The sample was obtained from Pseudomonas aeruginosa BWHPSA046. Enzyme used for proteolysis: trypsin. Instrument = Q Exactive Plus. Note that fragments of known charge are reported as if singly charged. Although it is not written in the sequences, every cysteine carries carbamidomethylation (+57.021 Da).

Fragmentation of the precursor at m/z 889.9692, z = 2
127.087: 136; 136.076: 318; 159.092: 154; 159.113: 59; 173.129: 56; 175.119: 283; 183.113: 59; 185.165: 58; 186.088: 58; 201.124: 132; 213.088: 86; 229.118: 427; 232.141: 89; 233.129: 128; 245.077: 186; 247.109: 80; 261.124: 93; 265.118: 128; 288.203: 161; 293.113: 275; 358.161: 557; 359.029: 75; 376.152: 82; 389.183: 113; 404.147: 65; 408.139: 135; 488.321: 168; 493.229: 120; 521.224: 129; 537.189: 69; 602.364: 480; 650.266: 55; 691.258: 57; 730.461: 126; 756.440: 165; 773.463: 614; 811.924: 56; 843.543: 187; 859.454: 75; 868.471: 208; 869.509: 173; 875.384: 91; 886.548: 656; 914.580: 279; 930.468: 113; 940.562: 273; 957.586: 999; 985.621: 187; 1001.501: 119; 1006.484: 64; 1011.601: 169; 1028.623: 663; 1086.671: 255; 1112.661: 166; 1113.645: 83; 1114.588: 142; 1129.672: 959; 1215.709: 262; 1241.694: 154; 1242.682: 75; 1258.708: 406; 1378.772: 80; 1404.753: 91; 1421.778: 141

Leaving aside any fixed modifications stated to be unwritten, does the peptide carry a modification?
Yes. Modification list: carbamylation on K10.

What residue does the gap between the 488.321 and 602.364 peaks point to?
Observed 114.043, residue mass 114.043, matched to asparagine (N).

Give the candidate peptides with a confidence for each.
LDEYETAALK(+43.01)NSILR
How sure: 90%
Not ruled out: none

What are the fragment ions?
136.076 [imm(Y)], 175.119 [y_1], 201.124 [a_2], 229.118 [b_2], 245.077 [internal DE], 265.118 [internal EY-CO], 288.203 [y_2], 293.113 [internal EY], 358.161 [b_3], 408.139 [internal DEY], 488.321 [y_4], 493.229 [a_4], 521.224 [b_4], 602.364 [y_5], 650.266 [b_5], 756.440 [y_6-NH3], 773.463 [y_6], 875.384 [b_8-H2O], 886.548 [y_7], 940.562 [y_8-NH3], 957.586 [y_8], 1006.484 [b_9], 1011.601 [y_9-NH3], 1028.623 [y_9], 1129.672 [y_10], 1241.694 [y_11-NH3], 1258.708 [y_11], 1404.753 [y_12-NH3], 1421.778 [y_12]

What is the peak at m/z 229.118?
The m/z 229.118 peak is b_2, meaning the first 2 residues (LD), charge 1+.

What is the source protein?
NADH-quinone oxidoreductase subunit C/D (nuoC, Q9I0J9), residues 385 to 399.

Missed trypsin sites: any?
Missed cleavages: none.

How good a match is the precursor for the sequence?
The expected m/z is 889.9678, making the error +1.6 ppm.